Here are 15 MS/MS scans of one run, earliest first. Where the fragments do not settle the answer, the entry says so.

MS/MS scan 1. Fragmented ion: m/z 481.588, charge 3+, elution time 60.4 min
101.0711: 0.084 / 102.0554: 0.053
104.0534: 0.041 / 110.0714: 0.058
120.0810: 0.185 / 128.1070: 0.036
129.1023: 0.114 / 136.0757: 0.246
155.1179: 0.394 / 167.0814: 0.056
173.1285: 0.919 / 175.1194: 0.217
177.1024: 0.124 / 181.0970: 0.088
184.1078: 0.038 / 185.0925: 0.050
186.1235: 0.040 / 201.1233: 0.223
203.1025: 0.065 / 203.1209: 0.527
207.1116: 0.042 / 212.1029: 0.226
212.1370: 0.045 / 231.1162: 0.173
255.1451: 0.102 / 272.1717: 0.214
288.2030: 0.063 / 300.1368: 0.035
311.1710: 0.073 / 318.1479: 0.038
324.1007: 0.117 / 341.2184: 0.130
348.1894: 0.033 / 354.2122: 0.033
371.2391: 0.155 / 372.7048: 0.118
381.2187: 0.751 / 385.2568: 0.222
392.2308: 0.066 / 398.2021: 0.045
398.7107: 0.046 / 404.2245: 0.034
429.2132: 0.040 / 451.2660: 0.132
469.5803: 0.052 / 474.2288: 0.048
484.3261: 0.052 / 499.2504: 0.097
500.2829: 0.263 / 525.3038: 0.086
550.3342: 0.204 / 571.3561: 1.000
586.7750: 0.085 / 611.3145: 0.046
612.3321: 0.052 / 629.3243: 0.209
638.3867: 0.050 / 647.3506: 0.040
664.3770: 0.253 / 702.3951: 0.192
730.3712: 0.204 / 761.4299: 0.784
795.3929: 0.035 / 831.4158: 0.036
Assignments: {"175.1194": "y1 +R", "272.1717": "y2 +P", "385.2568": "y3 +I", "500.2829": "y4 +D", "629.3243": "y5 +E", "730.3712": "y6 +T", "831.4158": "y7 +T", "499.2504": "b4", "612.3321": "b5 +L", "255.1451": "y2-NH3", "611.3145": "y5-H2O", "348.1894": "b6-H2O²⁺", "398.7107": "b7-H2O²⁺", "101.0711": "immonium Q", "102.0554": "immonium E"}
Top candidate: (+26)-TKQDLTTEDIPR (low, 60%)

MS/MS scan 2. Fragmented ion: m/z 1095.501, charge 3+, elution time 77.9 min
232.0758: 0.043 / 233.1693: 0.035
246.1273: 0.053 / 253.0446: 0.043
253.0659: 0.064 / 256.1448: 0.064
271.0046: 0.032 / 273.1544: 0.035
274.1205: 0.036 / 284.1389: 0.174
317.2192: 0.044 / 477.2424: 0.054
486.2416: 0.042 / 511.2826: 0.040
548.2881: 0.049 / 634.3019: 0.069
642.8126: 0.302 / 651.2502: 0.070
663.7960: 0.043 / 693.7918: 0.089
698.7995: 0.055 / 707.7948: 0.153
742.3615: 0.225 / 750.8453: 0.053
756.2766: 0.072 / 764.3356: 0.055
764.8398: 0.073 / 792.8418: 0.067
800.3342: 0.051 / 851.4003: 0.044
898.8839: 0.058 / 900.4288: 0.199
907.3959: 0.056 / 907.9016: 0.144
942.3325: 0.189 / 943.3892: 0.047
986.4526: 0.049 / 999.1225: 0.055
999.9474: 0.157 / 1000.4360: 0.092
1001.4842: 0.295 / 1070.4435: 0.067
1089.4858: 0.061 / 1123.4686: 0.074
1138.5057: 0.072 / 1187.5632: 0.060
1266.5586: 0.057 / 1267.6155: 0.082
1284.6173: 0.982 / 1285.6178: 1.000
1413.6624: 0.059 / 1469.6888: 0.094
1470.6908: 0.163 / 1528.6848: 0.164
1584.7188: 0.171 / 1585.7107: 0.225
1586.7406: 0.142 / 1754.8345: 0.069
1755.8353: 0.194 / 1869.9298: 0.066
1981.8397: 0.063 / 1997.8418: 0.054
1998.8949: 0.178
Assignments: {"317.2192": "y3 +AVK", "477.2424": "y4 +C(cam)", "548.2881": "y5 +A", "742.3615": "y7 +GH", "900.4288": "y9 +SA", "1001.4842": "y10 +T", "1187.5632": "y11 +W", "1284.6173": "y12 +P", "642.8126": "y12²⁺", "1469.6888": "y15 +GGA", "1754.8345": "y18 +GLD", "756.2766": "b7", "942.3325": "b9 +AD", "1070.4435": "b10 +K", "651.2502": "b12²⁺ +AC(cam)", "707.7948": "b13²⁺ +I", "764.3356": "b14²⁺ +I", "1584.7188": "b15 +G", "792.8418": "b15²⁺", "1997.8418": "b20", "634.3019": "y12-NH3²⁺", "1123.4686": "b11-H2O", "698.7995": "b13-H2O²⁺", "232.0758": "AC(cam) internal", "246.1273": "C(cam)I-CO internal", "256.1448": "PW-CO internal", "274.1205": "C(cam)I internal", "284.1389": "PW internal", "764.8398": "b14²⁺ isotope", "1285.6178": "y12 isotope", "1470.6908": "y15 isotope", "1585.7107": "b15 isotope", "1755.8353": "y18 isotope"}
Top candidate: DATGNC(cam)HADKAC(cam)IIGLDGGAPWTSAGHAC(cam)AVK at M+3 (high, 99%)
Matched intensity: 72%
Taxon: Nematostella vectensis

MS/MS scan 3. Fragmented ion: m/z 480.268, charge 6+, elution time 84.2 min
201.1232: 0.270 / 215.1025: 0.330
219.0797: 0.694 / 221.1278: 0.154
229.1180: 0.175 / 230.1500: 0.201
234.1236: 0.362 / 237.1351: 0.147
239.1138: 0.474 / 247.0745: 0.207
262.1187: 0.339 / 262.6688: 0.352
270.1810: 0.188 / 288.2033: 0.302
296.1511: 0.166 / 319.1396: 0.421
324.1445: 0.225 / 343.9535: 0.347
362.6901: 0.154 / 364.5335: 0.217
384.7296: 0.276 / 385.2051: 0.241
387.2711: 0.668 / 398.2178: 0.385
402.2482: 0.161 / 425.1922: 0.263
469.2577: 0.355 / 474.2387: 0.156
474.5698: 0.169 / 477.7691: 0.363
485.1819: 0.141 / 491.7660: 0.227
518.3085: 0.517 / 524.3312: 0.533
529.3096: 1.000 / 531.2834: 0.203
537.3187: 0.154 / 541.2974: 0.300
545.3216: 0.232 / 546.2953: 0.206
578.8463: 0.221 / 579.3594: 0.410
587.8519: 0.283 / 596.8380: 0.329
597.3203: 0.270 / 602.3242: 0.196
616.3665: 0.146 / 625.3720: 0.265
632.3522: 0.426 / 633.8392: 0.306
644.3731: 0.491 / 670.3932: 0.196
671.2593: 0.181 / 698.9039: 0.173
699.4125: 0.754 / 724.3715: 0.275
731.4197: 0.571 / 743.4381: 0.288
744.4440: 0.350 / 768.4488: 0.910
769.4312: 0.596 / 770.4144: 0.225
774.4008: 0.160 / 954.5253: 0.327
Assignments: {"518.3085": "y4", "632.3522": "y5 +N", "385.2051": "y6²⁺ +H", "491.7660": "y8²⁺ +NV", "541.2974": "y9²⁺ +V", "633.8392": "y11²⁺ +GQ", "230.1500": "b2 +TK", "579.3594": "b5 +LHV", "625.3720": "b11²⁺", "698.9039": "b12²⁺ +F", "616.3665": "b11-H2O²⁺"}
Top candidate: TKLHVK(cam)PSISTFTLGQVNVHNPFVR (very low, 20%); or TKLH(cam)VKPSISTFTLGQVNVHNPFVR (very low, 10%)
The peaks do not settle the modification site.

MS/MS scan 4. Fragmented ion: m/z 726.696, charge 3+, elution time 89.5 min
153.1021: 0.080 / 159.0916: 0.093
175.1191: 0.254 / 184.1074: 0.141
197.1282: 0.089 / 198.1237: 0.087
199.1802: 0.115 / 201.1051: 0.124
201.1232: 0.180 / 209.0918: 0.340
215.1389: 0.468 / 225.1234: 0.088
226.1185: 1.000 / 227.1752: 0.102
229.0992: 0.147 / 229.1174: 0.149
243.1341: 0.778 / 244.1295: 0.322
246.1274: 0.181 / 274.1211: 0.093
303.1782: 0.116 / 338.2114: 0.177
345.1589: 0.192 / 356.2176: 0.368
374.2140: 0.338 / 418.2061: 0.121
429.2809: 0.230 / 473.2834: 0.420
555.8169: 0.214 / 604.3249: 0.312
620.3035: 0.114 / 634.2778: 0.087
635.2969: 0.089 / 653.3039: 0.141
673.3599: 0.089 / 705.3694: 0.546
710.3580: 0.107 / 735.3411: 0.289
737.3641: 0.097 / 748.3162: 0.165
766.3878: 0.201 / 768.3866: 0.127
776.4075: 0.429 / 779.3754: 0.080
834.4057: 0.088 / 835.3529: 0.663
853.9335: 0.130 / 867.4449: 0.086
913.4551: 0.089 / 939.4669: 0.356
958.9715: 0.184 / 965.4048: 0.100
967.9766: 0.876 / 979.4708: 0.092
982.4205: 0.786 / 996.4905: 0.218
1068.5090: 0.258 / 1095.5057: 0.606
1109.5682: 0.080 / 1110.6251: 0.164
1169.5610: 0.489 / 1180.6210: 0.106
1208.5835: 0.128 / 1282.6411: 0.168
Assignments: {"175.1191": "y1 +R", "303.1782": "y3 +AG", "374.2140": "y4 +A", "473.2834": "y5 +V", "604.3249": "y6 +M", "705.3694": "y7 +T", "776.4075": "y8 +A", "939.4669": "y9 +Y", "1068.5090": "y10 +E", "1169.5610": "y11 +T", "1282.6411": "y12 +L", "710.3580": "y13²⁺ +H", "853.9335": "y16²⁺ +LSS", "967.9766": "y18²⁺ +PM", "244.1295": "b2 +DK", "620.3035": "b11²⁺", "737.3641": "b13²⁺ +YA", "958.9715": "y18-H2O²⁺", "226.1185": "b2-H2O", "779.3754": "b14-NH3²⁺", "197.1282": "LT-H2O internal", "201.1051": "PM-CO internal", "201.1232": "LS internal", "215.1389": "LT internal", "229.0992": "PM internal", "653.3039": "PMLSSH internal"}
Top candidate: DKPMLSSHLTEYATMVAAGR (medium, 75%)

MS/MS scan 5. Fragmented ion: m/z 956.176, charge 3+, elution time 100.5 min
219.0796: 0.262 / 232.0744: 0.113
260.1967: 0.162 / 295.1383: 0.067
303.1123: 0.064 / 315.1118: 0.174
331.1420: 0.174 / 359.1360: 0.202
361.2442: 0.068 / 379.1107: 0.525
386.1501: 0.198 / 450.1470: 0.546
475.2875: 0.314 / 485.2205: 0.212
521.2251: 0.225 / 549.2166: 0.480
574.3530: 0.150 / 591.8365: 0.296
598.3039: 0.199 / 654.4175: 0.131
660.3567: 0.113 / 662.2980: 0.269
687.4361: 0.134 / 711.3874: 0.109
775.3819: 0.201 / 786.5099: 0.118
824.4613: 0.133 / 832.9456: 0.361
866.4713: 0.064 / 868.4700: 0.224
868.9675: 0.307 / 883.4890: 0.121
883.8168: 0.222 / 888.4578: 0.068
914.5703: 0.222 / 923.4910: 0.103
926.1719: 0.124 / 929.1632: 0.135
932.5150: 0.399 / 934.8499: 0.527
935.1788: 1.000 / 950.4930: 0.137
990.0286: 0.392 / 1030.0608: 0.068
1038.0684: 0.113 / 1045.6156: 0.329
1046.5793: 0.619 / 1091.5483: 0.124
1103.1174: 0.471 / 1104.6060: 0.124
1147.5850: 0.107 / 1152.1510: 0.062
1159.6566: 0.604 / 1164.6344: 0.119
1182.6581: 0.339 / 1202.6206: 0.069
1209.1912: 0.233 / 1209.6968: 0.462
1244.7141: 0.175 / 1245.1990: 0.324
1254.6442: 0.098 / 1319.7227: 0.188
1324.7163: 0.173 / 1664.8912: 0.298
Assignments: no ion series assigned
Top candidate: not identified

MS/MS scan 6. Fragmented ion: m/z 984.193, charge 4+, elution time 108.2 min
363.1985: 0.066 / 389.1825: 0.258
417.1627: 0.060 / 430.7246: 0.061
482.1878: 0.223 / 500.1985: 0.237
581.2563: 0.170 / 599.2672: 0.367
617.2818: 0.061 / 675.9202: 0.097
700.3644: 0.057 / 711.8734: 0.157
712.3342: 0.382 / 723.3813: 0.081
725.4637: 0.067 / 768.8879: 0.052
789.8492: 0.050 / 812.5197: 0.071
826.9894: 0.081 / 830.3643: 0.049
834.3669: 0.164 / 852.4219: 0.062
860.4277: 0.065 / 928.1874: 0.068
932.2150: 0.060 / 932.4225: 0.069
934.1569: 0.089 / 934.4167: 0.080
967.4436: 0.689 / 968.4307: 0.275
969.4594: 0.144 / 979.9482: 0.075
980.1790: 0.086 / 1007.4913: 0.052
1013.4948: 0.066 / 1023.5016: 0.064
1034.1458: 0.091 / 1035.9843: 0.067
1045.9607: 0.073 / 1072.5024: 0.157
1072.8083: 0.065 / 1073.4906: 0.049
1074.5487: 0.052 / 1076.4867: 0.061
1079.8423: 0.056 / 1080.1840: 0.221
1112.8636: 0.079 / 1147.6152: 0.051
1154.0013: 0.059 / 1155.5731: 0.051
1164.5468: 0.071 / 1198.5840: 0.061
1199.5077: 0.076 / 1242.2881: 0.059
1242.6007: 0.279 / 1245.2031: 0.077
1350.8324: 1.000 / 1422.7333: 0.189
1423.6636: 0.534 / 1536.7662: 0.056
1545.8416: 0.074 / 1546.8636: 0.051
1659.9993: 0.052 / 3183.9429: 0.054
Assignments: {"363.1985": "y3 +TSR", "723.3813": "y6 +NFV", "860.4277": "y7 +H", "430.7246": "y7²⁺", "1023.5016": "y8 +Y", "1423.6636": "y12", "712.3342": "y12²⁺", "1536.7662": "y13 +L", "768.8879": "y13²⁺", "1007.4913": "y17²⁺", "1035.9843": "y18²⁺ +G", "1164.5468": "y20²⁺ +WA", "834.3669": "b7"}
Top candidate: TVC(cam)TKEDPFEC(cam)THWAGLGFC(cam)LPSSEYHNFVTSR at M+1 (fairly high, 90%)
Matched intensity: 20%
Taxon: Nematostella vectensis

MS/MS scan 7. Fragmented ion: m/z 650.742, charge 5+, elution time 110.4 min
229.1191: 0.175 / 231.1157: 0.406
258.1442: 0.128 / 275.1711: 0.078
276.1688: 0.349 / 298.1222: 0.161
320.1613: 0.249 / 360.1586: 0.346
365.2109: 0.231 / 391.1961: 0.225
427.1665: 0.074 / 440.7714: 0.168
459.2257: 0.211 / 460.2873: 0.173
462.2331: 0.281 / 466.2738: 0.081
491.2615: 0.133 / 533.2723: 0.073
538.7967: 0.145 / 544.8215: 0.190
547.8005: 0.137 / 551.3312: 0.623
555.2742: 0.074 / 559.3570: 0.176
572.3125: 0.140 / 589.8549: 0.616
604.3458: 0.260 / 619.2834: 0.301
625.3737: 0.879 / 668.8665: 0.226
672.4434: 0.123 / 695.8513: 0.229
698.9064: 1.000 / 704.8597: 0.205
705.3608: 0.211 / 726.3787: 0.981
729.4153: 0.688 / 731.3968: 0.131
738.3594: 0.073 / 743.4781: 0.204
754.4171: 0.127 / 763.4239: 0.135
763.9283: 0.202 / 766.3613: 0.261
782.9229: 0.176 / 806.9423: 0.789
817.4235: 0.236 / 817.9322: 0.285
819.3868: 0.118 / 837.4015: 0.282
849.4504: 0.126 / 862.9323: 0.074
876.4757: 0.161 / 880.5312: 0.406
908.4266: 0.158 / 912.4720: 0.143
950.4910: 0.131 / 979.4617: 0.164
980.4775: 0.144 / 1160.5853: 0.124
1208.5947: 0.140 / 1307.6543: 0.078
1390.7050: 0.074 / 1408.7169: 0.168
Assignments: {"275.1711": "y2 +QK", "763.9283": "y13²⁺", "231.1157": "b2 +MV", "360.1586": "b3 +E", "459.2257": "b4 +V", "572.3125": "b5 +L", "555.2742": "b10²⁺", "1208.5947": "b11 +V", "1307.6543": "b12 +V", "1408.7169": "b13 +T", "704.8597": "b13²⁺", "258.1442": "y2-NH3", "912.4720": "y16-H2O²⁺", "1390.7050": "b13-H2O", "695.8513": "b13-H2O²⁺", "705.3608": "b13²⁺ isotope"}
Top candidate: MVEVLAEEAHVVTPMSEFAGQIHAIVK(cm)QK (very low, 30%)

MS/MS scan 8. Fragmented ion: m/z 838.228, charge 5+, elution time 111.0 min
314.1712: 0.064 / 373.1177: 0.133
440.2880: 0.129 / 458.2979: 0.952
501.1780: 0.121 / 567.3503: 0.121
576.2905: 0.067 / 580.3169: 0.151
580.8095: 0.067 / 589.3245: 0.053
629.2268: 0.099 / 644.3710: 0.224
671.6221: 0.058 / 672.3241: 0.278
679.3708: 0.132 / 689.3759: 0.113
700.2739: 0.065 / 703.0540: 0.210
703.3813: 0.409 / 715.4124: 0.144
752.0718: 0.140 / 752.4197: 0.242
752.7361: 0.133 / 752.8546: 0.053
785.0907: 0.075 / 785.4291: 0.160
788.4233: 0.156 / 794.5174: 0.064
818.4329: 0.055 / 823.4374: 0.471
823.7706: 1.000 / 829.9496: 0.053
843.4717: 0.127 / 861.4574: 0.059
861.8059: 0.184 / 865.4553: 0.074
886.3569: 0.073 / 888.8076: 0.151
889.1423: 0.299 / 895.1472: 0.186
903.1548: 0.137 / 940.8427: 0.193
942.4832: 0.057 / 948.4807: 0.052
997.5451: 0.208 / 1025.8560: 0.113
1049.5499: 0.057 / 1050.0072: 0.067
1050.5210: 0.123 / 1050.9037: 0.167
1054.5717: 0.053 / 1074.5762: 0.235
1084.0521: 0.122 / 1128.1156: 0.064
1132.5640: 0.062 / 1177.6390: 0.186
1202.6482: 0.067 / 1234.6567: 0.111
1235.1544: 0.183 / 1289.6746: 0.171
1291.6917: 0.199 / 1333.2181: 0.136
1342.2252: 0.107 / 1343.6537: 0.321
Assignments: {"458.2979": "y4", "644.3710": "y5 +W", "715.4124": "y6 +A", "843.4717": "y7 +Q", "1343.6537": "y11", "672.3241": "y11²⁺", "1049.5499": "b10", "1177.6390": "b11 +K", "589.3245": "b11²⁺", "679.3708": "b19³⁺", "703.0540": "b20³⁺ +A", "752.0718": "b21³⁺ +F", "785.0907": "b22³⁺ +V", "1234.6567": "b23²⁺ +D", "823.4374": "b23³⁺", "440.2880": "y4-H2O", "861.4574": "b8-NH3", "580.3169": "b11-H2O²⁺", "580.8095": "b11-NH3²⁺", "1333.2181": "b25-NH3²⁺", "314.1712": "LEA internal", "373.1177": "C(cam)PD internal", "501.1780": "PDC(cam)Q internal", "700.2739": "PDC(cam)QQA internal", "785.4291": "b22³⁺ isotope", "823.7706": "b23³⁺ isotope", "1235.1544": "b23²⁺ isotope"}
Top candidate: KPLGYVYGNGKPTAPIHLEAFVDLTC(cam)PDC(cam)QQAWPTIK at M+2 (medium, 75%); or KPLGYVYGN(deam)GKPTAPIHLEAFVDLTC(cam)PDC(cam)QQAWPTIK at M+1 (very low, 15%)
Deamidation and a 13C precursor both add about 1 Da.
Taxon: Nematostella vectensis

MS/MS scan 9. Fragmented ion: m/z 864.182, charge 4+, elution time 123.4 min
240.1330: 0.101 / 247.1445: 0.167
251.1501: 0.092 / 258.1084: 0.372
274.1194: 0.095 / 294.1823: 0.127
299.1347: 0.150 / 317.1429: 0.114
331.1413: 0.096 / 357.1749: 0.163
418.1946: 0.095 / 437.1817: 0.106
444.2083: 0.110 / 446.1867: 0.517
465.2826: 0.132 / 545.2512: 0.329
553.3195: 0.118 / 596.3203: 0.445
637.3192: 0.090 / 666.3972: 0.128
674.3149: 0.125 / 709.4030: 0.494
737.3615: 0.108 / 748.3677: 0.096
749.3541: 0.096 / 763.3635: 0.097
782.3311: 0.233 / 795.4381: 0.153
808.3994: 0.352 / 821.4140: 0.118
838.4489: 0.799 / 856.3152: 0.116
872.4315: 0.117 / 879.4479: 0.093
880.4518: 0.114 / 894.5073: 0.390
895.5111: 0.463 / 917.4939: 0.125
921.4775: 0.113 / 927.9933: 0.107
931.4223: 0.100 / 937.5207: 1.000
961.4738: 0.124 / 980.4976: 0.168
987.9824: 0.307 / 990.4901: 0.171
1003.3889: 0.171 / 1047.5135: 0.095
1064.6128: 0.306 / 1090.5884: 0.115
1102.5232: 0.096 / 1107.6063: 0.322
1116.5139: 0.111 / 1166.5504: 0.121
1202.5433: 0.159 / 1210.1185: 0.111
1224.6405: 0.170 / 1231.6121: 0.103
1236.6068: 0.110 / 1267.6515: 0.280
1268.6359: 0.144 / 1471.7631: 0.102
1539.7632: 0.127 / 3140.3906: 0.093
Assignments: {"294.1823": "y2 +FK", "465.2826": "y3 +K(carb)", "596.3203": "y4 +M", "709.4030": "y5 +I", "838.4489": "y6 +E", "937.5207": "y7 +V", "1107.6063": "y9 +GI", "1267.6515": "y10 +C(cam)", "1471.7631": "y12 +GF", "921.4775": "y24³⁺", "317.1429": "b3 +TSQ", "446.1867": "b4 +E", "545.2512": "b5 +V", "1202.5433": "b22²⁺", "821.4140": "y6-NH3", "1090.5884": "y9-NH3", "299.1347": "b3-H2O", "674.3149": "b6-H2O", "418.1946": "a4", "247.1445": "VF internal", "258.1084": "QE internal", "331.1413": "C(cam)GI internal", "357.1749": "QEV internal", "444.2083": "SQEV internal"}
Top candidate: TSQEVFVMAPHSKDPSIQGFC(cam)GIVEIMK(carb)FK (low, 40%)

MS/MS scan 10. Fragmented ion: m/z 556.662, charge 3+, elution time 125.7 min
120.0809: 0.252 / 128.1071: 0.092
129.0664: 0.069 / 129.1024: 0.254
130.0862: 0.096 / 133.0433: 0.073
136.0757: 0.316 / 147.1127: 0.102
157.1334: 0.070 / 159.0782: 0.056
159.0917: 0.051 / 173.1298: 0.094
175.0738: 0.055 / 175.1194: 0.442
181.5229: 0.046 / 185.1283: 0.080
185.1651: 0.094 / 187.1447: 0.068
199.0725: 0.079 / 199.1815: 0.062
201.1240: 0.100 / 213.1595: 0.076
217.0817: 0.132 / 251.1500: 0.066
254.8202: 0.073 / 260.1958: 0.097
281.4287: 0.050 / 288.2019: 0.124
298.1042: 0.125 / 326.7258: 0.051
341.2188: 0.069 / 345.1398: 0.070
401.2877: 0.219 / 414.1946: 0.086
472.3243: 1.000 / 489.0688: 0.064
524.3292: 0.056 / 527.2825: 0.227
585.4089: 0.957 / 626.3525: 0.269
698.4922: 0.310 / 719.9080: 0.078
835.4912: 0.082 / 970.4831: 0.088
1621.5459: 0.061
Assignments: {"175.1194": "y1 +R", "288.2019": "y2 +L", "401.2877": "y3 +L", "472.3243": "y4 +A", "585.4089": "y5 +I", "698.4922": "y6 +L", "213.1595": "b2 +IV", "341.2188": "b3 +Q", "527.2825": "b4 +E(cam)", "626.3525": "b5 +V", "970.4831": "b8 +SEQ", "185.1651": "a2", "157.1334": "IA-CO internal", "185.1283": "IA internal", "199.0725": "SE-H2O internal", "217.0817": "SE internal", "345.1398": "SEQ internal"}
Top candidate: IVQE(cam)VSEQLIALLR (fairly high, 85%); or (cam)-IVQEVSEQLIALLR (very low, 5%)
The peaks do not settle the modification site.
Matched intensity: 62%
Taxon: Nematostella vectensis

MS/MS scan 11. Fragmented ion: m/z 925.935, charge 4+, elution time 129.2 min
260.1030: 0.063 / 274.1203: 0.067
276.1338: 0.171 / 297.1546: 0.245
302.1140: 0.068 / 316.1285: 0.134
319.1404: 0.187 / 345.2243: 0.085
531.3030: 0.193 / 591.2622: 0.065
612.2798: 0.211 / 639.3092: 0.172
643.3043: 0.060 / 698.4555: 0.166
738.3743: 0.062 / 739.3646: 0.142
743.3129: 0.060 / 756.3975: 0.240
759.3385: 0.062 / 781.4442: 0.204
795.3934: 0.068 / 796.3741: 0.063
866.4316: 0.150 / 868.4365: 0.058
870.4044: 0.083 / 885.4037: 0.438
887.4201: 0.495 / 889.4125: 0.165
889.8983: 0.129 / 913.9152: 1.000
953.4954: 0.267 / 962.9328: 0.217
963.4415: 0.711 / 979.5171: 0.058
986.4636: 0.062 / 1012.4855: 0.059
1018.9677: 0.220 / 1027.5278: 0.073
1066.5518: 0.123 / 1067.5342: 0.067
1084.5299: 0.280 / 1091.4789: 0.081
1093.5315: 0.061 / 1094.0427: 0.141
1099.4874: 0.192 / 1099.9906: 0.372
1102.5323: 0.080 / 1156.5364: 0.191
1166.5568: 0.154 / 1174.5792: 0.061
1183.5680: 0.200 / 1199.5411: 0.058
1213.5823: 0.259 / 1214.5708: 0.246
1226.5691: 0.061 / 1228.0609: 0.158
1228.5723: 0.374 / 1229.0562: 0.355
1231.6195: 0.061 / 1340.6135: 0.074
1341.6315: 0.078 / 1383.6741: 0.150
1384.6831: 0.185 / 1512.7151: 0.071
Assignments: {"345.2243": "y3 +VAR", "531.3030": "y4 +W", "781.4442": "y6 +HL", "953.4954": "y8 +GD", "1084.5299": "y9 +M", "1213.5823": "y10 +E", "1383.6741": "y12 +GI", "1512.7151": "y13 +E", "885.4037": "y15²⁺ +PC(cam)", "913.9152": "y16²⁺ +G", "963.4415": "y17²⁺ +V", "756.3975": "b8", "887.4201": "b9 +M", "1183.5680": "b12 +PAQ", "1018.9677": "y18-NH3²⁺", "1156.5364": "y20-H2O²⁺", "639.3092": "b7-H2O", "738.3743": "b8-H2O", "739.3646": "b8-NH3", "870.4044": "b9-NH3", "1166.5568": "b12-NH3", "276.1338": "FQ internal", "297.1546": "PAQ internal", "316.1285": "WE internal", "759.3385": "PAQWEF internal", "1384.6831": "y12 isotope"}
Top candidate: IAGTNAEVMPAQWEFQVGPC(cam)EGIEMGDHLWVAR at M+2 (fairly high, 85%); or IAGTNAEVMPAQWEFQ(deam)VGPC(cam)EGIEMGDHLWVAR at M+1 (very low, 5%)
Deamidation and a 13C precursor both add about 1 Da.
Matched intensity: 58%
Taxon: Nematostella vectensis

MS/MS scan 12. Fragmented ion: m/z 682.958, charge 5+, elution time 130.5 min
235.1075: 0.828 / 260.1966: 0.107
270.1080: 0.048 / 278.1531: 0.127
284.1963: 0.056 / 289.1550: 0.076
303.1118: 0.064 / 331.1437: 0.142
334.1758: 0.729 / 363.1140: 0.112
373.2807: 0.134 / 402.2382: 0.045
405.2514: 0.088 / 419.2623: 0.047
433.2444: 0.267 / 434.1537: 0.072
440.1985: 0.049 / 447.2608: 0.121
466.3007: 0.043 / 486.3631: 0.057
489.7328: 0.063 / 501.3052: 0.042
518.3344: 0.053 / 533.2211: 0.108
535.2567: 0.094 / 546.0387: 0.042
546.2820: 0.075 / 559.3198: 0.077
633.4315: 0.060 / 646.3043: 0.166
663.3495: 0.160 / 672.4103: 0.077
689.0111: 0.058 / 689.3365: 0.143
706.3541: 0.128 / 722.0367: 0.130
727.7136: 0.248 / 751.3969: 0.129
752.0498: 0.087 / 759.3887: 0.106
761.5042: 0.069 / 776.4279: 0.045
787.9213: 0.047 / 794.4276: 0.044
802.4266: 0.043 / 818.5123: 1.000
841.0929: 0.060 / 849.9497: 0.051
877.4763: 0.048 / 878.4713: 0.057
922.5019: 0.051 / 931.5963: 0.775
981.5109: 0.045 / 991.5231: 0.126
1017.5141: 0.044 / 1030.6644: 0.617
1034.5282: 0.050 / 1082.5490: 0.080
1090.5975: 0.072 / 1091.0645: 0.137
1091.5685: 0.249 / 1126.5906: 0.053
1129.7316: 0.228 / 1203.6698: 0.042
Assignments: no ion series assigned
Top candidate: no reliable match

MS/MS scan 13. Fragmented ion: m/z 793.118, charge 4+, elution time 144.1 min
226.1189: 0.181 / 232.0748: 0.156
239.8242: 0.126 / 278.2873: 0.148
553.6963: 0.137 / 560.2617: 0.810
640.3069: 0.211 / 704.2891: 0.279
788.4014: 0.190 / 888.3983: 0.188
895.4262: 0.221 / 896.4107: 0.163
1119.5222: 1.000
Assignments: {"1119.5222": "y9", "560.2617": "y9²⁺", "232.0748": "b2 +AC(cam)", "704.2891": "b6", "888.3983": "b8 +LA"}
Top candidate: AC(cam)MNQVLAMQTGQELMEIPEEVC(cam)LMNK at M+2 (low, 60%)

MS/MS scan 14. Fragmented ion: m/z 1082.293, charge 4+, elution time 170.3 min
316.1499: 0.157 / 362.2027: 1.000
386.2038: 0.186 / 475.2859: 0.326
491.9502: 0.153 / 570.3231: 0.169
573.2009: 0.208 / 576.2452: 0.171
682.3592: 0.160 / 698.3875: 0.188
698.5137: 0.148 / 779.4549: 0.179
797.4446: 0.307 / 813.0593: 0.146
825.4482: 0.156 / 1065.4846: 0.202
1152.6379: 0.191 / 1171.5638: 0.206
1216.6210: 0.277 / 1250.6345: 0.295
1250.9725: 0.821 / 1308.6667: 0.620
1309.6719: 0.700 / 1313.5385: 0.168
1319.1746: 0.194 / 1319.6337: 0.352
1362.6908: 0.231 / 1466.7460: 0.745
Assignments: {"362.2027": "y3 +SQK", "475.2859": "y4 +L", "1308.6667": "y11", "1466.7460": "y13 +SA", "386.2038": "b5", "570.3231": "b7 +LA", "698.3875": "b8 +Q", "797.4446": "b9 +V", "1216.6210": "b12 +YQQ", "1362.6908": "y12-NH3", "779.4549": "b9-H2O", "1309.6719": "y11 isotope"}
Top candidate: LGGSALAQVYQQIGDVSPDMDNPQLFISAFNTTQELLSQK at M+2 (very low, 35%); or LGGSALAQVYQQIGDVSPDMDN(deam)PQLFISAFNTTQELLSQK at M+1 (very low, 15%)
Deamidation and a 13C precursor both add about 1 Da.

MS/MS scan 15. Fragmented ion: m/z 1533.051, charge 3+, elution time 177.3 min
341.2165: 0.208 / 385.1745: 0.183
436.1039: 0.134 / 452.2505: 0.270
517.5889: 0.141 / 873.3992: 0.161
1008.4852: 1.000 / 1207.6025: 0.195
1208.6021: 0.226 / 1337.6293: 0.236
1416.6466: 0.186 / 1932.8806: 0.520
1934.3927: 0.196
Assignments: {"452.2505": "y4", "1008.4852": "y8", "1207.6025": "y10 +AQ", "341.2165": "b3 +QLV", "1208.6021": "y10 isotope"}
Top candidate: QLVPTM(ox)C(cam)GMPLN(deam)MHLISSMVSDVTMDLQIEAQPSWWSFAK at M+1 (very low, 20%); or QLVPTMC(cam)GM(ox)PLNMHLISSMVSDVTMDLQIEAQPSWWSFAK at M+2 (very low, 5%); or QLVPTM(ox)C(cam)GMPLNMHLISSMVSDVTMDLQIEAQPSWWSFAK at M+2 (very low, 5%); or QLVPTMC(cam)GMPLNMHLISSMVSDVTM(ox)DLQIEAQPSWWSFAK at M+2 (very low, 5%)

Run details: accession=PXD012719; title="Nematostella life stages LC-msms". Organism(s): Nematostella vectensis. Proteins were proteolysed with trypsin. Peptides were fragmented with HCD and the spectra were recorded on Q Exactive.